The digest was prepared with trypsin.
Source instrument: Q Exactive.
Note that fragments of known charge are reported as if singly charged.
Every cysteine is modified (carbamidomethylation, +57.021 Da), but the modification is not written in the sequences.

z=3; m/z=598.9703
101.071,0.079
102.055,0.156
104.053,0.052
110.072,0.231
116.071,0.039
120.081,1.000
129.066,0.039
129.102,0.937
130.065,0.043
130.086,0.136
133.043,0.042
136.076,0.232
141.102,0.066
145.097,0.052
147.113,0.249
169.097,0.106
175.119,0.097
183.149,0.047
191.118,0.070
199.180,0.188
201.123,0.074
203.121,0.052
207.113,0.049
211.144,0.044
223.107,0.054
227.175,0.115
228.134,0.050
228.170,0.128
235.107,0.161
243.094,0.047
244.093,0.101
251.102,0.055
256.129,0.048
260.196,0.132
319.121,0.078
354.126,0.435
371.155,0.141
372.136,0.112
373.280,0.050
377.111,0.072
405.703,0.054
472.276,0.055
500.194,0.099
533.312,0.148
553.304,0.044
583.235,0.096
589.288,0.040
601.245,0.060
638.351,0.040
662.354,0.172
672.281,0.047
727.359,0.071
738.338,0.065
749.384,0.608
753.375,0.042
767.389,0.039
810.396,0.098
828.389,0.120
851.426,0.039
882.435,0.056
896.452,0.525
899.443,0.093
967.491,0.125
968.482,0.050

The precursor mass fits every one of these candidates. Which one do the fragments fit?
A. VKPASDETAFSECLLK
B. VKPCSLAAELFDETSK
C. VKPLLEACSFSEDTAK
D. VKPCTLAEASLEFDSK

Answer: A, VKPASDETAFSECLLK. Count the b and y ions that match: 11 for A, 2 for B, 2 for C and 3 for D.

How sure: 99%
Marked peaks:
102.055	E immonium
120.081	F immonium
129.102	y1-18
130.086	y1-17
133.043	C(cam) immonium
141.102	internal-PA-28
147.113	y1
169.097	internal-PA
199.180	internal-LL-28
207.113	internal-FS-28
211.144	b2-17
227.175	internal-LL
228.170	b2
235.107	internal-FS
256.129	internal-PAS
260.196	y2
371.155	internal-PASD
373.280	y3
377.111	internal-SEC
405.703	b8-18^2
500.194	internal-PASDE
533.312	y4
601.245	internal-PASDET
662.354	y5
727.359	b7
749.384	y6
810.396	b8-18
896.452	y7
899.443	b9
967.491	y8